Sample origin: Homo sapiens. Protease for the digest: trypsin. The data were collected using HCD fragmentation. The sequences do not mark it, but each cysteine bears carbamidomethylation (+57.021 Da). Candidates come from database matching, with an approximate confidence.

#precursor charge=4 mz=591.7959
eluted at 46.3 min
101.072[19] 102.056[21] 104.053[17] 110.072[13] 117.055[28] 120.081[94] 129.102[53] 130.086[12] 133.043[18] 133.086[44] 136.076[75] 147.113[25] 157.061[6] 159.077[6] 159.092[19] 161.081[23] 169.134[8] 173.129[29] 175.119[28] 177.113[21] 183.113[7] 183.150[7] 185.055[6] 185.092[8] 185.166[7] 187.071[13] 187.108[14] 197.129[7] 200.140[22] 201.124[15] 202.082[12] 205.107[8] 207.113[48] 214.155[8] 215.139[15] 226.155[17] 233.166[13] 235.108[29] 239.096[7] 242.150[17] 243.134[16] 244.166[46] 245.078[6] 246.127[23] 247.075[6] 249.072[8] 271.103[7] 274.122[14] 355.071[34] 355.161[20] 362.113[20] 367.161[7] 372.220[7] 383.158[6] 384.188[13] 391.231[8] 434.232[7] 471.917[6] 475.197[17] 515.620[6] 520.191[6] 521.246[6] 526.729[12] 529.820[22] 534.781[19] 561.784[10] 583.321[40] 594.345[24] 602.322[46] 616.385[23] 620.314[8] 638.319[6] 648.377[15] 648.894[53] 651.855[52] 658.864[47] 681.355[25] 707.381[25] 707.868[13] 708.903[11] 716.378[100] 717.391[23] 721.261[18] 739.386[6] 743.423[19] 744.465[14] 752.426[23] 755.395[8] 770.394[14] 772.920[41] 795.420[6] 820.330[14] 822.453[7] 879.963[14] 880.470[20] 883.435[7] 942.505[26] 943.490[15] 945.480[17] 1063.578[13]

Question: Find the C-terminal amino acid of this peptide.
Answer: Lysine, written K.

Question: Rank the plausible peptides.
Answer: SNCIMDVLEDESVQKPKFPK
Confidence: very high, 99%
Alternatives: -

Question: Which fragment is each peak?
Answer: 101.072 [immonium Q]; 102.056 [immonium E]; 104.053 [immonium M]; 120.081 [immonium F]; 129.102 [y1-H2O]; 130.086 [y1-NH3]; 133.043 [immonium C(cam)]; 147.113 [y1]; 185.055 [b2-NH3]; 202.082 [b2]; 226.155 [y2-H2O]; 244.166 [y2]; 362.113 [b3]; 391.231 [y3]; 475.197 [b4]; 515.620 [y13(3+)]; 520.191 [internal-CIMD]; 529.820 [y9(2+)]; 594.345 [y10(2+)]; 616.385 [y5]; 651.855 [y11(2+)]; 707.381 [y12-H2O(2+)]; 707.868 [y12-NH3(2+)]; 716.378 [y12(2+)]; 721.261 [b6]; 744.465 [y6]; 772.920 [y13(2+)]; 820.330 [b7]; 822.453 [y14(2+)]; 879.963 [y15(2+)]; 880.470 [y15(2+) isotope]; 945.480 [y16(2+)]

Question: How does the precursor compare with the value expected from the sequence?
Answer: A theoretical m/z of 591.7948 puts the error at +1.8 ppm.

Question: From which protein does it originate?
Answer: Outer kinetochore KNL1 complex subunit KNL1 (KNL1, Q8NG31), residues 847 to 866.

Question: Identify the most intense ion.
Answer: m/z 716.378 is due to y12(2+), that is, the last 12 residues (EDESVQKPKFPK), charge 2+.